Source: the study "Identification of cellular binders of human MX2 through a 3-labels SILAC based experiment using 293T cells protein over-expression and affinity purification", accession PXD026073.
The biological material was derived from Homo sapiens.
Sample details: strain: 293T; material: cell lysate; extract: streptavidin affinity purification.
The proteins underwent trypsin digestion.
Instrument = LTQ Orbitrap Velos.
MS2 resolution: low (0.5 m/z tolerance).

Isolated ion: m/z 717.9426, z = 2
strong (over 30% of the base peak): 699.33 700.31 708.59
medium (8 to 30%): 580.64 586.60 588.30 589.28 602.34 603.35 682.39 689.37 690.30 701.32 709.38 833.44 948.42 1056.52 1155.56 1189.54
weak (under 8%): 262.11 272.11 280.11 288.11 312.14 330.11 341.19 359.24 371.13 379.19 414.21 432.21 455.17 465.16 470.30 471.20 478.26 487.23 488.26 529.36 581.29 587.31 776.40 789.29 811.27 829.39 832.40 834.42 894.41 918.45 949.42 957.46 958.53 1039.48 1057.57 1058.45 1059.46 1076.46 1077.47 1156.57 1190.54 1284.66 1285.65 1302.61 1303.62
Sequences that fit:
1. K(+4.03)ILQDGGLQVVEK(+4.03) (0.99)
Molecular formula: C63H103[2H]8N17O20
Calculated mass: 1433.8693 Da
Precursor mass error: +0.9 ppm
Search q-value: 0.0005
Source protein: D-3-phosphoglycerate dehydrogenase (PHGDH, O43175)
Precursor neutral mass: 1433.871 Da
Assignments: 262.11 (y2-18); 280.11 (y2); 341.19 (b3-18); 359.24 (b3); 379.19 (y3); 470.30 (b4-17); 478.26 (y4); 487.23 (b4); 588.30 (y5-18); 602.34 (b5); 699.33 (b7-17); 708.59 (prec-18^2); 776.40 (y7); 829.39 (b8); 833.44 (y8); 834.42 (y8 M+1); 948.42 (y9); 949.42 (y9 M+1); 957.46 (b9); 958.53 (b9 M+1); 1039.48 (b10-17); 1056.52 (b10); 1057.57 (b10 M+1); 1059.46 (y10-17); 1076.46 (y10); 1077.47 (y10 M+1); 1155.56 (b11); 1156.57 (b11 M+1); 1189.54 (y11); 1190.54 (y11 M+1); 1302.61 (y12); 1303.62 (y12 M+1)